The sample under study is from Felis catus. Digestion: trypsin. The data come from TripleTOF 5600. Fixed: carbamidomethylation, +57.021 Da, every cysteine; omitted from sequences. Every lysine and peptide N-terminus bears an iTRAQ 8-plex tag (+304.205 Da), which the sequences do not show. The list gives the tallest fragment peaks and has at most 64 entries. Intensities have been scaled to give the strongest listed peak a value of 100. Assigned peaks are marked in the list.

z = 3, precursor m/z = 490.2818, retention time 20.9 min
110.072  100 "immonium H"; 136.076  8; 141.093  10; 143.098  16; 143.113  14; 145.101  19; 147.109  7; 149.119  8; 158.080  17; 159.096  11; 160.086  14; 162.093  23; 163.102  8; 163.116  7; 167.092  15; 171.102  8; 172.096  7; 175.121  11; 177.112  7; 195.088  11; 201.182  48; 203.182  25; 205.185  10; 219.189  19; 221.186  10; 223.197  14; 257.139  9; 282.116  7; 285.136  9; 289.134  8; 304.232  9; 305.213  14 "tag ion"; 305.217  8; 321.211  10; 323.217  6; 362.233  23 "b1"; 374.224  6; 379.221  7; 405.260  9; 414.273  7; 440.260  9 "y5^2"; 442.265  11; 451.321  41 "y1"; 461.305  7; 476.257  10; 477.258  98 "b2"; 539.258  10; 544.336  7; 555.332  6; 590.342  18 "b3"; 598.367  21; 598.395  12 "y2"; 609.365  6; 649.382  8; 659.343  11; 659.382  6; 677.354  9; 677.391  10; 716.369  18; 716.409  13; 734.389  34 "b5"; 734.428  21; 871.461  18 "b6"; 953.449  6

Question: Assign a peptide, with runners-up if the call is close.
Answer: GDLSGHFK (very strong)

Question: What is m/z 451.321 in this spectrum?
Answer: The annotation at m/z 451.321 is y1, which stands for the last residue (K), charge 1+.

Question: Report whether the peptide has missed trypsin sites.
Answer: Missed sites: 0.

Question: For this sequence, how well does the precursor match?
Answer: m/z (calc) = 490.2838; error = -4.1 ppm.